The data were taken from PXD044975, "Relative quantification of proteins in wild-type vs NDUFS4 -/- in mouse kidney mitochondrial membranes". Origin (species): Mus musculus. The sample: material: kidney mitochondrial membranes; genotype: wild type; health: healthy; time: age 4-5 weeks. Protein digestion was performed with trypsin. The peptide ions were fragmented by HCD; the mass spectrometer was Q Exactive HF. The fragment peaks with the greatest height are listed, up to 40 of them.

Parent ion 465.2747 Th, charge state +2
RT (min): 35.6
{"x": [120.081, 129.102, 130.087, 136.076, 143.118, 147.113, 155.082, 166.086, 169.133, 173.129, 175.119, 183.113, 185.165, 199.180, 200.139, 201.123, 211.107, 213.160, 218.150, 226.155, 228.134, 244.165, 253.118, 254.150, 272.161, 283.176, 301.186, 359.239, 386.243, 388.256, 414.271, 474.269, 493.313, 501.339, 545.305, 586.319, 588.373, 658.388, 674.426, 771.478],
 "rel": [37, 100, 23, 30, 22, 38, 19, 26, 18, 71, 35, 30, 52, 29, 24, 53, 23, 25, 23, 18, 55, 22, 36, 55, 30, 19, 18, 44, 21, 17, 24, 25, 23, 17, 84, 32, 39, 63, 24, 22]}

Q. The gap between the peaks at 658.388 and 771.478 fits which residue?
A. With a residue mass of 113.084, leucine or isoleucine (L/I) matches the gap of 113.090.

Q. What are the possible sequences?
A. GTILADIAR (prob. 99%)

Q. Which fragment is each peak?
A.
- 175.12: y1
- 244.17: a3
- 254.15: b3-H2O
- 272.16: b3
- 359.24: y3
- 386.24: y7 2+
- 474.27: y4
- 545.31: y5
- 658.39: y6
- 771.48: y7

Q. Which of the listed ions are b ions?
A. b3.